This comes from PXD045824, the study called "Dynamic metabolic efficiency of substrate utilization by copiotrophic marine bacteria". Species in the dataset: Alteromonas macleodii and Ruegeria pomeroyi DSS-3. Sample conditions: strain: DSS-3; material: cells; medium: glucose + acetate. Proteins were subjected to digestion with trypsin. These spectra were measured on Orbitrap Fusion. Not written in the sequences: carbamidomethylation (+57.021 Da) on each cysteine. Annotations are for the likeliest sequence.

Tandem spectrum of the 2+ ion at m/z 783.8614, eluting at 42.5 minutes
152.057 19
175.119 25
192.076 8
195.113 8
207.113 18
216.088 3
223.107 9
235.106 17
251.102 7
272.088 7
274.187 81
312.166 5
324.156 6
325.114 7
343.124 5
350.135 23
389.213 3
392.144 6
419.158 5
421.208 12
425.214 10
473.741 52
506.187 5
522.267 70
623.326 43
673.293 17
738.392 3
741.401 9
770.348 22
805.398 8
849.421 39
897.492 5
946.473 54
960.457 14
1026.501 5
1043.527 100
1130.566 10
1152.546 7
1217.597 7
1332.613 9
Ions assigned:
1043.53,y(9)
274.19,y(2)
522.27,y(9)²⁺
946.47,y(8)
473.74,y(8)²⁺
623.33,y(5)
849.42,y(7)
175.12,y(1)
350.14,b(3)
207.11,a(2)
235.11,b(2)
673.29,PPEPHD internal
421.21,PPPE internal
1130.57,y(10)
425.21,y(7)²⁺
1332.61,y(12)
195.11,PP internal
1217.60,y(11)
324.16,PPE internal
506.19,b(5)-H2O
1026.50,y(9)-NH3
419.16,b(4)-H2O
389.21,y(3)
Candidate peptides:
1. YADSSPPPEPHDVR	99%
PTMs: none | Elemental formula: C68H99N19O24 | Theoretical neutral mass: 1565.7110 Da | Precursor error: -1.8 ppm | Intensity explained: 81% | Backbone bonds with an ion: 10 of 13 | Protein: site-specific DNA-methyltransferase (adenine-specific) (hsdM, Q5LPW6) | Protein positions: 469-482 | Measured neutral mass: 1565.708 Da